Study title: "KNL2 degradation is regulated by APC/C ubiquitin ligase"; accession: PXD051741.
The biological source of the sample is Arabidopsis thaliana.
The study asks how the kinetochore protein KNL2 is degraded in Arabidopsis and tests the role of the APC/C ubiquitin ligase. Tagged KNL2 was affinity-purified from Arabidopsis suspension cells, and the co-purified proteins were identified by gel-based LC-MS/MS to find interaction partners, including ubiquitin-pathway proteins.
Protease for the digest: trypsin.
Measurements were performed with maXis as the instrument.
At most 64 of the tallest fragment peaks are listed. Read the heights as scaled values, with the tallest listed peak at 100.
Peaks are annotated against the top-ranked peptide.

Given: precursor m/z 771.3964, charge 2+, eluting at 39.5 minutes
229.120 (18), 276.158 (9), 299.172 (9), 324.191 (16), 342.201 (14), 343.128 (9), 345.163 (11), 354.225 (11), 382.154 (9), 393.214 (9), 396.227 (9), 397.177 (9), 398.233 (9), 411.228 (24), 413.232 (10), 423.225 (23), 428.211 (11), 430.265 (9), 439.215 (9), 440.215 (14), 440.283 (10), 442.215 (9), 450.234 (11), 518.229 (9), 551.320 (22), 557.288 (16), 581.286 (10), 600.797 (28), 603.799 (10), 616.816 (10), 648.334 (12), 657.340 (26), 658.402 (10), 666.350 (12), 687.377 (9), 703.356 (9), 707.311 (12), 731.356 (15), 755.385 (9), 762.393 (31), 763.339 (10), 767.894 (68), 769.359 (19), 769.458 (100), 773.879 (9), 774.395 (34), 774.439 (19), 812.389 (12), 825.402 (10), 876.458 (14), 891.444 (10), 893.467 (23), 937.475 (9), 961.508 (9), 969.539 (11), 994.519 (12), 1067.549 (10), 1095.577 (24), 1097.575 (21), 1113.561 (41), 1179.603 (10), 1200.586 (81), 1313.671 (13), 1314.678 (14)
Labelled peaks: 276.158 is y2 +EK; 423.225 is y3 +F; 551.320 is y4 +K; 666.350 is y5 +D; 893.467 is y7 +NI; 1113.561 is y9 +GY; 557.288 is y9^2; 1200.586 is y10 +S; 600.797 is y10^2; 1313.671 is y11 +L; 657.340 is y11^2; 229.120 is b2 +EV; 342.201 is b3 +L; 876.458 is b8; 648.334 is y5-H2O; 324.191 is b3-H2O; 411.228 is b4-H2O; 762.393 is precursor-H2O^2; 1314.678 is y11 isotope
Shortlist:
1. EVLSGYNIDKFEK [99%]
PTMs: none
Formula: C70H108N16O23
Share of listed intensity explained: 40%
Cleavages seen: 8 of 12
Observed mass: 1540.778 Da
Order not shown by the fragments: E1-V2, G5-Y6, N7-I8, E12-K13